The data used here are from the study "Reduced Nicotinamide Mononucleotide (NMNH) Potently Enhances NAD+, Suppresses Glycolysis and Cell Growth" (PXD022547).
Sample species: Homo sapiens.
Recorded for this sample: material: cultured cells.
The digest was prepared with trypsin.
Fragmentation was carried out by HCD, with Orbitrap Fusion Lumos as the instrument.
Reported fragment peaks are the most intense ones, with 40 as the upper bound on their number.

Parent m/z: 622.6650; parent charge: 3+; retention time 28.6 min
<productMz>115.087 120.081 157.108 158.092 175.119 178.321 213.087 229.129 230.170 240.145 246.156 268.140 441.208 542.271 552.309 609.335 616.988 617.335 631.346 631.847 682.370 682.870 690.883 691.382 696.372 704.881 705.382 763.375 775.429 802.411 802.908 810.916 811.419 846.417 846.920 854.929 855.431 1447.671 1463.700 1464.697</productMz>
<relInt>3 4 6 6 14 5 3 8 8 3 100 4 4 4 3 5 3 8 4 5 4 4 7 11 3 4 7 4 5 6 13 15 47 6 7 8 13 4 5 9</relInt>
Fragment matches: 175.119 [y1]; 246.156 [y2]; 763.375 [y7]; 855.431 [y13(2+)]; 542.271 [b4]; 552.309 [b7(2+)]; 631.346 [b9(2+)]; 704.881 [b10(2+)]; 810.916 [b12(2+)]; 157.108 [y1-H2O]; 158.092 [y1-NH3]; 229.129 [y2-NH3]; 441.208 [y4-NH3]; 846.920 [y13-NH3(2+)]; 268.140 [b2-NH3]; 696.372 [b10-NH3(2+)]; 802.411 [b12-NH3(2+)]; 616.988 [p-NH3(3+)]; 213.087 [internal-PD]; 120.081 [immonium F]; 230.170 [cleaved tag]; 631.847 [b9(2+)+i]
Likeliest peptide: RQQEGFK(tmt)GTFPDAR
Probability: 99%
Close rivals: none close
Modified residues: a TMT 6/10/11-plex tag on K7
Mass error: -0.8 ppm
Share of listed intensity explained: 60%
Backbone bonds with an ion: 7 of 13
From protein: Non-POU domain-containing octamer-binding protein (NONO, Q15233)